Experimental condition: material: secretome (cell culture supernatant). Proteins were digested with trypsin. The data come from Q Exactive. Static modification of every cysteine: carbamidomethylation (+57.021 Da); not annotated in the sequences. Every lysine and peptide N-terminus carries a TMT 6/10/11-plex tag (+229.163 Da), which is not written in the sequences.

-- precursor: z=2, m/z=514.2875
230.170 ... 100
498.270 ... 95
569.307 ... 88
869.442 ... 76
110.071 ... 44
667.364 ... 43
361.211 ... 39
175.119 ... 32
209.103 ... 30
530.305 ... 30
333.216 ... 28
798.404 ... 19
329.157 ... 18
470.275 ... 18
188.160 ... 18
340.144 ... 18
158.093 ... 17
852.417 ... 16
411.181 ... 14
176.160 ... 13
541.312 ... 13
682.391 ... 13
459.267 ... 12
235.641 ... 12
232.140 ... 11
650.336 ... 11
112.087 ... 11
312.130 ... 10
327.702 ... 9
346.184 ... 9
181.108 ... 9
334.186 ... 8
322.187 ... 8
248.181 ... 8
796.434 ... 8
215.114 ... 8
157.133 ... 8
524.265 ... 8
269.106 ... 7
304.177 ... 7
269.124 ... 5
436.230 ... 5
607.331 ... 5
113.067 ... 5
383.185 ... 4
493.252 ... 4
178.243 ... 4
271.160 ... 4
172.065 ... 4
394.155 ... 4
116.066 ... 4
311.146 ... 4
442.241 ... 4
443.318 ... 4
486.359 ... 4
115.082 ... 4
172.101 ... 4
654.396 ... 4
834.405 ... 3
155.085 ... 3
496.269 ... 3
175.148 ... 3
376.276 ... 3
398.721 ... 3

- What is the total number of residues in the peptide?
  Number of residues: 7.

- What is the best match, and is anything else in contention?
  MHAINGR
Confidence: near certain

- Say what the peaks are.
  imm H 110.071
imm R-NH3 112.087
y1-NH3 158.093
y1 175.119
internal HA-CO 181.108
internal HA 209.103
y2-NH3 215.114
whole tag 230.170
y2 232.140
internal HAI 322.187
y3-NH3 329.157
a1 333.216
y6++ 334.186
y3 346.184
b1 361.211
b5++ 398.721
internal HAIN 436.230
y4-NH3 442.241
y4 459.267
a2 470.275
b2 498.270
y5 530.305
a3 541.312
b3 569.307
y6-NH3 650.336
a4 654.396
y6 667.364
b4 682.391
b5 796.434

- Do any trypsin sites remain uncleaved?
  There are none.